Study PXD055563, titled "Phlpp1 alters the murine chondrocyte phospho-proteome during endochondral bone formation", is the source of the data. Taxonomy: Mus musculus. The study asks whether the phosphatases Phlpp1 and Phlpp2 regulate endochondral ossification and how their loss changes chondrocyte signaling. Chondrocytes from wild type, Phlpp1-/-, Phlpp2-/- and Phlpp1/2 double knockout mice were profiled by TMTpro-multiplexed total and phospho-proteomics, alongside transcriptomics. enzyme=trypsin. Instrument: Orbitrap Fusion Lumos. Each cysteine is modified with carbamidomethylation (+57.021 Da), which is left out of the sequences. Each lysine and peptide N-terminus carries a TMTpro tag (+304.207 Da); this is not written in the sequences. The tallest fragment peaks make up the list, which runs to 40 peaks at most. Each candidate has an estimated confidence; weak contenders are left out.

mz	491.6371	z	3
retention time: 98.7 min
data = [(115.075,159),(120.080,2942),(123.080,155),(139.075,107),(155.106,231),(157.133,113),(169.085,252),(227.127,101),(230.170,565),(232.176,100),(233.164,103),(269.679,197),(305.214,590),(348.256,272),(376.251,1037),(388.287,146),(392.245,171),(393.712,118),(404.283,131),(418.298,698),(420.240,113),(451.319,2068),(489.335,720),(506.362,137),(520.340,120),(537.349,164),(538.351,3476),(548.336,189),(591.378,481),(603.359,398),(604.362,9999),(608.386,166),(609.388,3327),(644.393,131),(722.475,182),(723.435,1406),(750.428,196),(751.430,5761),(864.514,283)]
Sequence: ALDFIASK [confident]
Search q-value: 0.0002
Peak annotations: 120.080: imm F, 269.679: y2(2+), 305.214: tag ion, 348.256: a1, 376.251: b1, 451.319: y1, 489.335: b2, 520.340: y2-H2O, 538.351: y2, 591.378: y3-H2O, 604.362: b3, 609.388: y3, 722.475: y4, 723.435: a4, 751.430: b4, 864.514: b5